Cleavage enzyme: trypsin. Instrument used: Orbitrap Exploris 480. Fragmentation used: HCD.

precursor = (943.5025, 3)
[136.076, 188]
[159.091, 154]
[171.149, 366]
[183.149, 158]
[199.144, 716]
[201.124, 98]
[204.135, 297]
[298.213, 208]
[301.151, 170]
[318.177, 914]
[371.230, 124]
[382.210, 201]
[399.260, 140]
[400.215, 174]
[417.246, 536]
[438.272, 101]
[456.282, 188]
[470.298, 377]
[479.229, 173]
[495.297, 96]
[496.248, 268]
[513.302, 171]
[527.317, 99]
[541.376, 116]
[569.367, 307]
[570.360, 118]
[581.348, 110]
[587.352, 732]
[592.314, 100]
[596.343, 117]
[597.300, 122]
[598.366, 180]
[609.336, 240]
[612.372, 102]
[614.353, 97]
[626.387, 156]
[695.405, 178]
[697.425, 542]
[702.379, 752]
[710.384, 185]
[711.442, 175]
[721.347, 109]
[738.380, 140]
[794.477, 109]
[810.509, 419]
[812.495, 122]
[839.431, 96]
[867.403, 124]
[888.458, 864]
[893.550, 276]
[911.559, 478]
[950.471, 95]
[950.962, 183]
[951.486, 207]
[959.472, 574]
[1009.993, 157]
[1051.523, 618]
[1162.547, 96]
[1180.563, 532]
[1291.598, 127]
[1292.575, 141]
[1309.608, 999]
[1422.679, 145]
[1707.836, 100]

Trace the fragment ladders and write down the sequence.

The precursor at m/z 943.5025, charge 3+, has a neutral mass of 2827.486 Da.

y ladder as read from the C-terminus, with water plus a proton (19.018) as the base:
y2 204.135: +185.117 = a gap, perhaps G + K
y3 318.177: +114.042 = N
y4 417.246: +99.069 = V
y6 587.352: +170.106 = a gap, perhaps A + V, or G + L/I
y7 702.379: +115.027 = D
y8 888.458: +186.079 = W
y9 1051.523: +163.065 = Y
y10 1180.563: +129.040 = E
y11 1309.608: +129.045 = E
y12 1422.679: +113.071 = L/I
From: last y ion; to: whole peptide (MH+); difference: 1405.81 = residues left unassigned

From a start of one proton (1.007), the b ions read from the N-terminal end:
b2 199.144: +198.137 = perhaps V + V
b3 298.213: +99.069 = V
b4 399.260: +101.047 = T
b5 456.282: +57.022 = G
b6 569.367: +113.085 = L/I
b7 626.387: +57.020 = G
b8 697.425: +71.038 = A
b9 810.509: +113.084 = L/I
b10 911.559: +101.050 = T

From b 911.559, y 1422.679 and the neutral mass: 495.26 = residues left unassigned

Combined: (198.137 Da)VTGLGALT(495.26 Da)LEEYWD(170.106 Da)VN(185.117 Da). These steps give only the mass of each gap. Any L could be I.

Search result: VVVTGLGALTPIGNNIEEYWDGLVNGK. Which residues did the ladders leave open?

198.137 = VV (calculated 198.137)
495.26 = PIGNN (calculated 495.244)
170.106 = GL (calculated 170.106)
185.117 = GK (calculated 185.116)
Peptide mass: 2827.476 Da (calculated).

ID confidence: firm, 99%
Annotation:
m/z 204.135: y2
m/z 318.177: y3
m/z 417.246: y4
m/z 587.352: y6
m/z 702.379: y7
m/z 888.458: y8
m/z 1051.523: y9
m/z 1180.563: y10
m/z 1309.608: y11
m/z 1422.679: y12
m/z 959.472: y17^2
m/z 1009.993: y18^2
m/z 199.144: b2
m/z 298.213: b3
m/z 399.260: b4
m/z 456.282: b5
m/z 569.367: b6
m/z 626.387: b7
m/z 697.425: b8
m/z 810.509: b9
m/z 911.559: b10
m/z 301.151: y3-17
m/z 400.215: y4-17
m/z 513.302: y5-17
m/z 1162.547: y10-18
m/z 1291.598: y11-18
m/z 1292.575: y11-17
m/z 950.471: y17-18^2
m/z 950.962: y17-17^2
m/z 438.272: b5-18
m/z 893.550: b10-18
m/z 171.149: a2
m/z 201.124: int. VT
m/z 371.230: int. VTGL
m/z 382.210: int. PIGN
m/z 609.336: int. PIGNNI
m/z 136.076: Imm-Y
m/z 159.091: Imm-W